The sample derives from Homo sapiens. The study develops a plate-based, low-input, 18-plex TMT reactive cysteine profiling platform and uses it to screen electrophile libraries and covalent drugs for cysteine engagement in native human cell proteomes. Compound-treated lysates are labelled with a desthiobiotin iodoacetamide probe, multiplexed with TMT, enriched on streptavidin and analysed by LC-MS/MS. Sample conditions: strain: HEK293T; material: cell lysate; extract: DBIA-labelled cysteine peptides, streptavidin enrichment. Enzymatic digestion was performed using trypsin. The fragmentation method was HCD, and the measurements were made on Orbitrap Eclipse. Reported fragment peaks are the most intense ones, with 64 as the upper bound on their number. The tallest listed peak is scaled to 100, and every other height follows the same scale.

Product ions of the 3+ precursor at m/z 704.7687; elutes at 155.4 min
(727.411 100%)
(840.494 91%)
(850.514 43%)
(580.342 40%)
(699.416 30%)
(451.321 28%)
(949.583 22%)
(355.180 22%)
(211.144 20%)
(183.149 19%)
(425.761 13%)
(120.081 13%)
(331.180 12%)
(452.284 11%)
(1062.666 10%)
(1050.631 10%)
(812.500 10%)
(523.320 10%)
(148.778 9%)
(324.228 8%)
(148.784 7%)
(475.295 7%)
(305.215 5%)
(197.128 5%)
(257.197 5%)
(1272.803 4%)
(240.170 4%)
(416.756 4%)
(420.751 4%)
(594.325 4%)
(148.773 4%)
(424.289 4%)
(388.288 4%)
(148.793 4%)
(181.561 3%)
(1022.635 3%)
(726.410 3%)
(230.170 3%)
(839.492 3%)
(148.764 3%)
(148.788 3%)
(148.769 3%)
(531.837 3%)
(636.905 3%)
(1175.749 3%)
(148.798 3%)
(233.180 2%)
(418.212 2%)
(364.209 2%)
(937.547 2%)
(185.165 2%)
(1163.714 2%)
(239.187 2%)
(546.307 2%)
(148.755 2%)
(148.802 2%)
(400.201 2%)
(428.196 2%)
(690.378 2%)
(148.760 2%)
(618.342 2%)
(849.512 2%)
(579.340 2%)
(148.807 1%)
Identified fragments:
m/z 183.15: LP-CO internal
m/z 211.14: LP internal
m/z 305.22: cleaved tag
m/z 324.23: LPL internal
m/z 364.21: b3++
m/z 420.75: b4++
m/z 523.32: y6-NH3++
m/z 531.84: y6++
m/z 579.34: b2-NH3
m/z 636.91: y8++
m/z 699.42: a3
m/z 727.41: b3
m/z 812.50: a4
m/z 840.49: b4
m/z 937.55: b5
m/z 1022.64: a6
m/z 1050.63: b6
m/z 1175.75: y7
m/z 1272.80: y8
Peptide call: K[TMTpro]YMLPLDNLK[TMTpro]IR
Confidence in the match: unlikely
Observed mass: 2111.284 Da